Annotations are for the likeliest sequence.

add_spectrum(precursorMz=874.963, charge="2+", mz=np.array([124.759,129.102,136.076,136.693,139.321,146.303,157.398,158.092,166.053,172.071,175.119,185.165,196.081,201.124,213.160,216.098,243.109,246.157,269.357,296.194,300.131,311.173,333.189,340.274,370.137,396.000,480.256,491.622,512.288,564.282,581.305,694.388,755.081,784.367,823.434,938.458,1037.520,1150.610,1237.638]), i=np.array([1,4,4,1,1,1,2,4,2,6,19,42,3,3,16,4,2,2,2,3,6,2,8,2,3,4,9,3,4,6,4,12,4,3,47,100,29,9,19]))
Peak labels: 175.12 is y1 +R | 246.16 is y2 +A | 333.19 is y3 +S | 480.26 is y4 +F | 581.31 is y5 +T | 694.39 is y6 +L | 823.43 is y7 +E | 938.46 is y8 +N[Deamidated] | 1037.52 is y9 +V | 1150.61 is y10 +L | 1237.64 is y11 +S | 213.16 is b2 +VI | 512.29 is b5 +GNQ | 158.09 is y1-NH3 | 564.28 is y5-NH3 | 185.17 is a2 | 172.07 is internal GN | 201.12 is internal SL | 216.10 is internal QS | 243.11 is internal NQ | 300.13 is internal GNQ
Putative IDs:
1. VIGNQSLVN[Deamidated]ELTFSAR, probability 0.99
Formula: C76H125N21O26 | Calculated mass: 1747.9105 Da | Matched intensity: 89% | Bond coverage: 12 of 15 | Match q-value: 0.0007 | Protein match: Delta(3,5)-Delta(2,4)-dienoyl-CoA isomerase, mitochondrial (Ech1, O35459) | Location: 214-229 | Organism: Mus musculus | Measured neutral mass: 1747.911 Da | Residues the ladder does not order: V1-I2, G3-Q5

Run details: The sample was sourced from Mus musculus. Conditions of this sample: material: heart mitochondria; extract: digitonin, BN-PAGE gel slices. Proteins were digested with trypsin. Source instrument: Q Exactive. The peak lists were processed by MaxQuant, which moves fragments of known charge to their 1+ m/z.